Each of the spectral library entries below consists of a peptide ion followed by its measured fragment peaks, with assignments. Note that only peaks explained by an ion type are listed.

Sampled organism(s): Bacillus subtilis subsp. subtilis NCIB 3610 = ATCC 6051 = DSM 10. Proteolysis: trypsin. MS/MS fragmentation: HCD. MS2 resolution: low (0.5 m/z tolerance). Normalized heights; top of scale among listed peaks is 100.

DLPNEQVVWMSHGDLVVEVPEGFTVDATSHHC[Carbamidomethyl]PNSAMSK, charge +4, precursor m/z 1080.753
201.1[56] (a2)
229.1[27] (b2)
234.2[9] (y2)
365.0[9] (y3)
436.0[7] (y4)
551.1[8] (b5-H2O)
714.2[7] (y13++)
734.2[27] (y7)
735.3[11] (y7 isotope)
894.3[17] (y8)
911.2[28] (b16++)
1031.4[13] (y9)
1063.5[9] (b9-H2O)
1087.2[100] (y20++)
1168.4[8] (y10)
Certainty: secure

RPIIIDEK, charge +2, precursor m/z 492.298
226.1[3] (a2)
237.1[3] (b2-NH3)
254.2[2] (b2)
258.2[59] (y2-H2O)
276.2[47] (y2)
367.3[6] (b3)
373.1[2] (y3-H2O)
391.1[7] (y3)
480.3[16] (b4)
481.3[2] (b4 isotope)
593.4[10] (b5)
594.6[2] (b5 isotope)
691.3[10] (b6-NH3)
692.3[3] (b6-NH3 isotope)
708.4[100] (b6)
709.4[24] (b6 isotope)
809.4[8] (y7-H2O or a7)
827.4[4] (y7)
837.4[17] (b7)
838.4[6] (b7 isotope)
Certainty: secure